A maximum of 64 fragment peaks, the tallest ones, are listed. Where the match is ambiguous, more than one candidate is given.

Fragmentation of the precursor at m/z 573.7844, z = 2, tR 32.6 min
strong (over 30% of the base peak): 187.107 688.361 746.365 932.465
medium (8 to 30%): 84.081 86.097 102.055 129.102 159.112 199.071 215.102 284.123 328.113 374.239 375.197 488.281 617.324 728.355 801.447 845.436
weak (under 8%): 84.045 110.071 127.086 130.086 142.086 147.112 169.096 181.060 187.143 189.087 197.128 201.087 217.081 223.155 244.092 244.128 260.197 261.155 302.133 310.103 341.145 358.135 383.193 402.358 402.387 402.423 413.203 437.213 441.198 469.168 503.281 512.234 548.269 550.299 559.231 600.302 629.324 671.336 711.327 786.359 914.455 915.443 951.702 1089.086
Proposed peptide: DVSVENENLK
Probability correct: 0.99
Mods: none
Chemical formula: C47H79N13O20
Calculated monoisotopic mass: 1145.5564 Da
Precursor error: -1.9 ppm
Share of listed intensity explained: 65%
Bonds covered: 8 of 9
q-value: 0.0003
Assigned peaks: a(2) 187.107, y(8) 932.465, y(6) 746.365, immonium L/I 86.097, y(5) 617.324, b(2) 215.102, y(7) 845.436, immonium E 102.055, b(3)-18 284.123, y(6)-18 728.355, y(1)-18 129.102, y(3) 374.239, immonium K-17 84.081, immonium E-18 84.045, y(1) 147.112, b(3) 302.133, int EN 244.092, y(8)-17 915.443, y(4) 503.281, y(5)-17 600.302, y(2) 260.197, y(1)-17 130.086, b(4)-18 383.193, int NEN 358.135, y(8)-18 914.455, b(5)-18 512.234
Apparently also in the isolation window: ESEIAELNNK (2+, m/z 573.78): b(2) 217.081, y(2) 261.155, y(3) 375.197, y(4) 488.281, y(6) 688.361, y(7) 801.447

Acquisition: The sample was prepared from Schistosoma mansoni. The sample: material: esophageal fragment of adult worm; time: adult, 45 days after mouse infection. Digestion protease: trypsin. The experiment used Q Exactive HF as its mass spectrometer.